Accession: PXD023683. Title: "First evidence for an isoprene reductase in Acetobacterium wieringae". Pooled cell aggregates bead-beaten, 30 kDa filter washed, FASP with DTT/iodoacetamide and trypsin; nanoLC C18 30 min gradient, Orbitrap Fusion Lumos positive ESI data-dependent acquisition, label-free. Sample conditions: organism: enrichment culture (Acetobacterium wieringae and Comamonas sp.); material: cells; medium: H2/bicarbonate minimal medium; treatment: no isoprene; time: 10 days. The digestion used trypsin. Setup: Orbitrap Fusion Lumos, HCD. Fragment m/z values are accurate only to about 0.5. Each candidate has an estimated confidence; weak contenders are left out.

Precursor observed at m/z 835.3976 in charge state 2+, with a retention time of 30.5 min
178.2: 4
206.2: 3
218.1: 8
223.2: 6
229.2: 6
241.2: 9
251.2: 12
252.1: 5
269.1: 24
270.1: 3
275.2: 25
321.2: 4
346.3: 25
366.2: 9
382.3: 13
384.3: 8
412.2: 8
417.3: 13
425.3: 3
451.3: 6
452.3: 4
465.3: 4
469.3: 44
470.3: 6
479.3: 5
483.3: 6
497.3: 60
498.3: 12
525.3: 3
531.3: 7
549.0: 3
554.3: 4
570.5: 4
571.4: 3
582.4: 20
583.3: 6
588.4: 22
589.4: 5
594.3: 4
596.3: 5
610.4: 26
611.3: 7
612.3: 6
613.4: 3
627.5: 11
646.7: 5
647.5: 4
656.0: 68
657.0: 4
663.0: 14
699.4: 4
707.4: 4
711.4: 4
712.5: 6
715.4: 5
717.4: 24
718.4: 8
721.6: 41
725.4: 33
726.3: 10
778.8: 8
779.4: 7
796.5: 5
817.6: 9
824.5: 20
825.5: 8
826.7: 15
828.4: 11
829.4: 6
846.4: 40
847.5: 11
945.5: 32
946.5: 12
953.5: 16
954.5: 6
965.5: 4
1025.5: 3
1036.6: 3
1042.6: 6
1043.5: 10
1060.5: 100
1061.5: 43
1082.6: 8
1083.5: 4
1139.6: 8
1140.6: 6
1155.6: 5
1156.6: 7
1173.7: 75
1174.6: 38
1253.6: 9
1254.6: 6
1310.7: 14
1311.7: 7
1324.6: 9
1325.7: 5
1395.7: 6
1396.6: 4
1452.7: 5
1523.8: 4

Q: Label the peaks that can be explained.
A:
- 218.1: y(2)+
- 275.2: y(3)+
- 346.3: y(4)+
- 417.3: y(5)+
- 531.3: y(6)+
- 588.4: y(7)+
- 717.4: y(8)+
- 846.4: y(9)+
- 945.5: y(10)+
- 1060.5: y(11)+
- 1173.7: y(12)+
- 1310.7: y(13)+
- 656.0: y(13)++
- 721.6: y(14)++
- 229.2: b(2)+
- 497.3: b(4)+
- 610.4: b(5)+
- 725.4: b(6)+
- 824.5: b(7)+
- 953.5: b(8)+
- 1082.6: b(9)+
- 1139.6: b(10)+
- 1253.6: b(11)+
- 627.5: b(11)++
- 1324.6: b(12)+
- 663.0: b(12)++
- 1395.7: b(13)+
- 1452.7: b(14)+
- 1523.8: b(15)+
- 699.4: y(8)-H2O+
- 828.4: y(9)-H2O+
- 1042.6: y(11)-H2O+
- 1043.5: y(11)-NH3+
- 1155.6: y(12)-H2O+
- 1156.6: y(12)-NH3+
- 479.3: b(4)-H2O+
- 707.4: b(6)-H2O+
- 469.3: a(4)+
- 582.4: a(5)+
- 796.5: a(7)+
- 826.7: p-H2O++
- 498.3: b(4)+ isotope
- 589.4: y(7)+ isotope
- 611.3: b(5)+ isotope
- 718.4: y(8)+ isotope
- 726.3: b(6)+ isotope
- 825.5: b(7)+ isotope
- 847.5: y(9)+ isotope
- 946.5: y(10)+ isotope
- 954.5: b(8)+ isotope
- 1061.5: y(11)+ isotope
- 1083.5: b(9)+ isotope
- 1140.6: b(10)+ isotope
- 1174.6: y(12)+ isotope
- 1254.6: b(11)+ isotope
- 1311.7: y(13)+ isotope
- 1325.7: b(12)+ isotope
- 1396.6: b(13)+ isotope

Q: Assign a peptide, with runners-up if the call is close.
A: LDMHLDVEEGNAAGAK [confident]

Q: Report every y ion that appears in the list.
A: y2, y3, y4, y5, y6, y7, y8, y9, y10, y11, y12, y13 and y14.

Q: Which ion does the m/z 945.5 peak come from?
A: m/z 945.5 = y(10)+; the last 10 residues (VEEGNAAGAK), charge 1+.